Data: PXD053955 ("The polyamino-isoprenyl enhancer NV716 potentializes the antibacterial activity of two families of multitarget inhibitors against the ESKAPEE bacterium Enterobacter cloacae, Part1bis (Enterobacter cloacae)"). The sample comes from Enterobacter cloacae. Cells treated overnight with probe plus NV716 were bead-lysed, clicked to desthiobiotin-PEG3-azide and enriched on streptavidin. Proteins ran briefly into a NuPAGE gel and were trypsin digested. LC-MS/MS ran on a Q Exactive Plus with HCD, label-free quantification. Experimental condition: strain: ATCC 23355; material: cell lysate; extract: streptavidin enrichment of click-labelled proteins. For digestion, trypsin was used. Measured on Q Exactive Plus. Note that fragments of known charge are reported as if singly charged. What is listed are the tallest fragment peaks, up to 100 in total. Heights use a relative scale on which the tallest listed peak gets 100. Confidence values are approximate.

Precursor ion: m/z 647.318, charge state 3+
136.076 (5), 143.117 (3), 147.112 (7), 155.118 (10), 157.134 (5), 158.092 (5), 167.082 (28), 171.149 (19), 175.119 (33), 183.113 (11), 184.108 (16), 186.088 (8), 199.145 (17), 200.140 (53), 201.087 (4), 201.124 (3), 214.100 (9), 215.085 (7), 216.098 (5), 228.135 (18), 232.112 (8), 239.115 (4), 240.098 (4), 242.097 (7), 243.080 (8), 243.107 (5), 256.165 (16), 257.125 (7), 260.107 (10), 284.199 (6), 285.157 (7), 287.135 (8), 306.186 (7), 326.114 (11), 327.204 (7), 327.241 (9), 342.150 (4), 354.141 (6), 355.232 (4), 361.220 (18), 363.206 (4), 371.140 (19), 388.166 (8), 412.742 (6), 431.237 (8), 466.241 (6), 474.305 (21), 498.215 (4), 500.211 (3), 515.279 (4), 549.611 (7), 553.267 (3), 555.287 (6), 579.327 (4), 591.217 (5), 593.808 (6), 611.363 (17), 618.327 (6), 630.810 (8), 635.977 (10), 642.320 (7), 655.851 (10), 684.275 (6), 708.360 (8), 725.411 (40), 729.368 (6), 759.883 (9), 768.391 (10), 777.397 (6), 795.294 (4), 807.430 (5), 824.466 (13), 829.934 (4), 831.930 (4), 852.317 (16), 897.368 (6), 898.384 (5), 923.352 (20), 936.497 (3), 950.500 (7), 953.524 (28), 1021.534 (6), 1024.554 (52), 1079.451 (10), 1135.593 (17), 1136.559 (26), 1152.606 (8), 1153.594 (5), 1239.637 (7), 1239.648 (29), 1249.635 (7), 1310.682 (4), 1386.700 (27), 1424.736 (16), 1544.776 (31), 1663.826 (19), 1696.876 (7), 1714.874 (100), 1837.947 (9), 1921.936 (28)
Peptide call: QMQQNASQAEVNHLSVR
P(correct): 0.99
Modifications: none
Molecular formula: C78H130N28O28S
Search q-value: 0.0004
Source protein: Neutral zinc metallopeptidase (HWQ14_11490, A0A7H8UEC0)
Residues: 187-203
Observed mass: 1938.932 Da
Assigned peaks:
| m/z | ion |
|---|---|
| 158.092 | y1-17 |
| 175.119 | y1 |
| 232.112 | a2 |
| 242.097 | b2-18 |
| 243.080 | b2-17 |
| 260.107 | b2 |
| 287.135 | int ASQ |
| 306.186 | y5(2+) |
| 361.220 | y3 |
| 363.206 | y6(2+) |
| 371.140 | b3-17 |
| 388.166 | b3 |
| 412.742 | y7(2+) |
| 474.305 | y4 |
| 498.215 | b4-18 |
| 611.363 | y5 |
| 655.851 | y12(2+) |
| 684.275 | b6-17 |
| 725.411 | y6 |
| 768.391 | y14-17(2+) |
| 831.930 | y15-18(2+) |
| 898.384 | b8-18 |
| 936.497 | y8-17 |
| 953.524 | y8 |
| 1024.554 | y9 |
| 1135.593 | y10-17 |
| 1152.606 | y10 |
| 1239.648 | y11 |
| 1310.682 | y12 |
| 1424.736 | y13 |
| 1663.826 | y15-17 |